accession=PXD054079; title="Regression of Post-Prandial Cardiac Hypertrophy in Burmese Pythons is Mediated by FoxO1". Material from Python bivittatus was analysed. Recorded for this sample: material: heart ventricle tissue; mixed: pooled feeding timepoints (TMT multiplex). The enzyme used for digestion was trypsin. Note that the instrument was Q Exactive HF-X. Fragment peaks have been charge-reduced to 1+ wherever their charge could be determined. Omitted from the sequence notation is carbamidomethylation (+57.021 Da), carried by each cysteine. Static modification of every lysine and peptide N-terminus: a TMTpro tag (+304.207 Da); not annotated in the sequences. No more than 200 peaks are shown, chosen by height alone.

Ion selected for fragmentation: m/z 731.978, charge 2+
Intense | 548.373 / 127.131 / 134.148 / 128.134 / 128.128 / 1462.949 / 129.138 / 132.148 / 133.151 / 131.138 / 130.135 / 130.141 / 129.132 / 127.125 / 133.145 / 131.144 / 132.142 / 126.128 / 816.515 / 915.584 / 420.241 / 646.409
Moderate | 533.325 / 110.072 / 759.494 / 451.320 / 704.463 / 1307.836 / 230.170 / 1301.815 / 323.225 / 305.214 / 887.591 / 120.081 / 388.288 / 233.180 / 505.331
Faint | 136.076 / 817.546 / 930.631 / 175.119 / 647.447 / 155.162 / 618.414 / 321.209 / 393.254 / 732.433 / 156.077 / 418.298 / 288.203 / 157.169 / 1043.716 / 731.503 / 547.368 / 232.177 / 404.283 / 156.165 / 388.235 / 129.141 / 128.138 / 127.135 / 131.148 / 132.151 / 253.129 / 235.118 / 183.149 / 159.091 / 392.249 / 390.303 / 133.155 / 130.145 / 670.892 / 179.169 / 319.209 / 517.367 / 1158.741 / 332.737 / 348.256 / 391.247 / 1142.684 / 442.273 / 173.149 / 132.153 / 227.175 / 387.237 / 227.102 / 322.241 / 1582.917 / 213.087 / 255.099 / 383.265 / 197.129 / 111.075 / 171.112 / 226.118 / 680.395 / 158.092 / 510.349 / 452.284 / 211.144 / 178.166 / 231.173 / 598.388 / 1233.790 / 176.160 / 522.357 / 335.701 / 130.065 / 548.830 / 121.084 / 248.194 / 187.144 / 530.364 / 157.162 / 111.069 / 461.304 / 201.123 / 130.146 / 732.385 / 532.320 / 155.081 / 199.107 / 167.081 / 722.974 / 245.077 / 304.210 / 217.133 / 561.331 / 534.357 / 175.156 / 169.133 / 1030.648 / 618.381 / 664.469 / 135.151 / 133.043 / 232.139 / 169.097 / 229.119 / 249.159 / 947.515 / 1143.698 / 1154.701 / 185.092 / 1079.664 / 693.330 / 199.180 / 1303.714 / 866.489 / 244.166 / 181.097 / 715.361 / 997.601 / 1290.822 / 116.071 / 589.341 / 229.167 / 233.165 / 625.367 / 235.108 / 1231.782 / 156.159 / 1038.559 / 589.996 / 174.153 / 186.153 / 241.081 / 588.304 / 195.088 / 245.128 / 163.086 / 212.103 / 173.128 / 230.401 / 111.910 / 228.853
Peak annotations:
451.320: y1
548.373: y2
647.447: y3
704.463: y4
817.546: y5
930.631: y6
1043.716: y7
522.357: y7^2+
420.241: b1
533.325: b2
646.409: b3
759.494: b4
816.515: b5
915.584: b6
530.364: y2-H2O
392.249: a1
505.331: a2
618.414: a3
731.503: a4
887.591: a6
722.974: prec-H2O^2+
1462.949: prec
169.133: VP-CO internal
171.112: LG internal
197.129: VP internal
199.180: IL-CO internal
227.175: IL internal
383.265: LLGV internal
305.214: tag ion
126.128: reporter
127.125: reporter
127.131: reporter
127.135: reporter
128.128: reporter
128.134: reporter
128.138: reporter
129.132: reporter
129.138: reporter
129.141: reporter
130.135: reporter
130.141: reporter
130.145: reporter
130.146: reporter
131.138: reporter
131.144: reporter
131.148: reporter
132.142: reporter
132.148: reporter
132.151: reporter
132.153: reporter
133.145: reporter
133.151: reporter
133.155: reporter
134.148: reporter
135.151: reporter
Call: DILLGVPK
Est. probability: 0.99
Modifications: only the fixed ones; Formula: C56[13C]14H121N11[15N]4O17; Monoisotopic mass: 1461.9416 Da; Explained intensity: 84%; Taxon: Python bivittatus; Precursor neutral mass: 1461.941 Da; Order taken from the database: none